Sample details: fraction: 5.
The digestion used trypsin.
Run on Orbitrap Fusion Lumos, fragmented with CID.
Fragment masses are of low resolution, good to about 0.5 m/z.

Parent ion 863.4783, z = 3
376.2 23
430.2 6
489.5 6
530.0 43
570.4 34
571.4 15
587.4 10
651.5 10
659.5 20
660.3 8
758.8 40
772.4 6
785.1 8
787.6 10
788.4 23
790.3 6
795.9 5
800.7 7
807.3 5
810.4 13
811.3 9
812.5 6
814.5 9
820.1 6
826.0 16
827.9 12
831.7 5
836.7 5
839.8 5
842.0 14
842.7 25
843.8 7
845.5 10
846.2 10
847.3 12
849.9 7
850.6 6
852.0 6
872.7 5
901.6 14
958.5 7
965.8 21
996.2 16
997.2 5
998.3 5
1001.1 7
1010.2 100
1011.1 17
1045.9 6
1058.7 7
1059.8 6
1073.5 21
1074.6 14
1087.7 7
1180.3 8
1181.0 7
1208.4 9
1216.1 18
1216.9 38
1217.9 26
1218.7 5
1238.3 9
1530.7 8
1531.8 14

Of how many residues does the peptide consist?
Residues: 18.

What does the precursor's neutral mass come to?
The neutral mass is 2587.413 Da, from (m/z − 1.00728) × 3.

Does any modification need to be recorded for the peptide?
Yes, it bears a TMT 6/10/11-plex tag on the N-terminus, a TMT 6/10/11-plex tag on K15 and a TMT 6/10/11-plex tag on K18.

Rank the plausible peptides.
(tmt)-SLGGDEGLDITQDMK(tmt)PPK(tmt) (prob. 99%)

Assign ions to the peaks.
y1 at 376.2 | b2 at 430.2 | y5++ at 530.0 | y3 at 570.4 | y3 iso1 at 571.4 | y6++ at 587.4 | y7++ at 651.5 | b5 at 659.5 | b5 iso1 at 660.3 | y9++ at 758.8 | b6 at 788.4 | b14++ at 831.7 | b7 at 845.5 | y11++ at 872.7 | b8 at 958.5 | y13++ at 965.8 | b15-H2O++ at 1001.1 | b15++ at 1010.2 | b9 at 1073.5 | b9 iso1 at 1074.6 | b13 at 1530.7

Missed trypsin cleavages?
Missed sites: 0.